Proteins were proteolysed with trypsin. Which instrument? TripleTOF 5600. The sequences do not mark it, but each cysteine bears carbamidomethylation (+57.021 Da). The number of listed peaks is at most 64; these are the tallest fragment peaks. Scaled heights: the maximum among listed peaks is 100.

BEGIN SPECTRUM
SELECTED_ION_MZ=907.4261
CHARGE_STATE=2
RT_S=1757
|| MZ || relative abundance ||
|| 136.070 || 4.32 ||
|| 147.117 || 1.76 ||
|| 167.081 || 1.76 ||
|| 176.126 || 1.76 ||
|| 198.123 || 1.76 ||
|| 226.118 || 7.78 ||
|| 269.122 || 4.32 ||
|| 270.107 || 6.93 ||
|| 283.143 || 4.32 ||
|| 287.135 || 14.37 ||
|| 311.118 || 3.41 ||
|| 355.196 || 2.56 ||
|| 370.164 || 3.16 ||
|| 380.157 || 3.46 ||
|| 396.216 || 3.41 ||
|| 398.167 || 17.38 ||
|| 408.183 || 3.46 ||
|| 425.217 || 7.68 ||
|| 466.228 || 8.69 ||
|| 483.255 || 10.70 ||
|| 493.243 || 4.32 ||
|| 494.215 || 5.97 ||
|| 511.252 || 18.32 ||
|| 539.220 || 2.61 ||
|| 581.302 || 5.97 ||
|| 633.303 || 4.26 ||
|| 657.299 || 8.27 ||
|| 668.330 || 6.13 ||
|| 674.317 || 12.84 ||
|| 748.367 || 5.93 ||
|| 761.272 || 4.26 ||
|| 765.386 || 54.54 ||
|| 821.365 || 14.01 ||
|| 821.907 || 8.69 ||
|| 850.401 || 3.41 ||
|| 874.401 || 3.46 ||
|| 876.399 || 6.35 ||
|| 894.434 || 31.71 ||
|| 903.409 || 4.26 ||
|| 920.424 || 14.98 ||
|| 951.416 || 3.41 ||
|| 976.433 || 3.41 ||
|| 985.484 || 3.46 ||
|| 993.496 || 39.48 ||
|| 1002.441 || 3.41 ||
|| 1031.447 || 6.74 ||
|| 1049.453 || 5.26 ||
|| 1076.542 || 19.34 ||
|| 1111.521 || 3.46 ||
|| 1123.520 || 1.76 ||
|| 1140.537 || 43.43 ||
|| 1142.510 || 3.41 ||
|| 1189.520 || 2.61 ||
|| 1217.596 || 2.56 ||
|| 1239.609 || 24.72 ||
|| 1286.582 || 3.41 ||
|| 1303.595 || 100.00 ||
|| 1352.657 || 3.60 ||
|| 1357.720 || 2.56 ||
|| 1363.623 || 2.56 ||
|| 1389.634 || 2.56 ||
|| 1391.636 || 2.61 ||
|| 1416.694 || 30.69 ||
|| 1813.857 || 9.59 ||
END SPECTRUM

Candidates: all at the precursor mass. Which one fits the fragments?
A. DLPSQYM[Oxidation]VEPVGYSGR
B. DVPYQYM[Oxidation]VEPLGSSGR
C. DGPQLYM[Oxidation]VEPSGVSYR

C = DGPQLYM[Oxidation]VEPSGVSYR. b and y ions matched to peaks: 0 for A, 0 for B and 17 for C.

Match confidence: 99%
Assigned peaks: int PQ-CO at 198.123 | int PQ at 226.118 | b3 at 270.107 | b4-H2O at 380.157 | b4 at 398.167 | y3-NH3 at 408.183 | y3 at 425.217 | a5 at 483.255 | b5-H2O at 493.243 | b5-NH3 at 494.215 | b5 at 511.252 | int YM[Oxidation]VE at 539.220 | y5 at 581.302 | b6-NH3 at 657.299 | y6 at 668.330 | b6 at 674.317 | y7-NH3 at 748.367 | y7 at 765.386 | b7 at 821.365 | y8 at 894.434 | b8-NH3 at 903.409 | b8 at 920.424 | y9 at 993.496 | b9-H2O at 1031.447 | b9 at 1049.453 | y10-CH4SO at 1076.542 | y10-NH3 at 1123.520 | y10 at 1140.537 | y11-CH4SO at 1239.609 | y11-NH3 at 1286.582 | y11 at 1303.595 | b13 at 1389.634 | y12 at 1416.694